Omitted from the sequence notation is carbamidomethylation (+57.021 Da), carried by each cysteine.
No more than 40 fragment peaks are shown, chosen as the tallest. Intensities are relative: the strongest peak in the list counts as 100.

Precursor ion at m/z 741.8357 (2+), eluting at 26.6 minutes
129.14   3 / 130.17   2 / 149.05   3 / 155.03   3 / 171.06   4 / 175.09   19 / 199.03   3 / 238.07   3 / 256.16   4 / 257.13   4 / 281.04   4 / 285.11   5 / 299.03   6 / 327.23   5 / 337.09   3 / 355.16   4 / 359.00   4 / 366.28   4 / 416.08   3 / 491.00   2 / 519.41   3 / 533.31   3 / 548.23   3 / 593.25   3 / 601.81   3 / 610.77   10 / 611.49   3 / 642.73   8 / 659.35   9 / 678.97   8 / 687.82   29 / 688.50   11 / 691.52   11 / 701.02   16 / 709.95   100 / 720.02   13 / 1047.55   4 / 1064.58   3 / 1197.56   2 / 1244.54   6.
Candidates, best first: {"TPGVM[Oxidation]GSDEFRDR": 0.90}
Modifications: oxidation on M5; Precursor mass error: -0.0 ppm; Explained intensity: 20%; Bonds covered: 6 of 12; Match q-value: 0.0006; Taxon: Mycolicibacterium smegmatis; Neutral mass: 1481.657 Da; Order taken from the database: M5-E9, F10-D12
Fragment annotation: a2 = 171.06; y1 = 175.09; b2 = 199.03; b3-H2O = 238.07; b3 = 256.16; a4 = 327.23; b4-H2O = 337.09; b4 = 355.16; y4 = 593.25; y11^2+ = 642.73; y12^2+ = 691.52

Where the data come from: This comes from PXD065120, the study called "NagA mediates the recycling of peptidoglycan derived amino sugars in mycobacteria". Organism(s): Mycolicibacterium smegmatis. The sample: material: whole cells; medium: Middlebrook 7H9; time: mid-exponential phase (OD600 0.8); genotype: nagA deletion mutant. Protease used: trypsin. Note that the instrument was Orbitrap Fusion. Expect fragment mass errors of up to 0.5 m/z.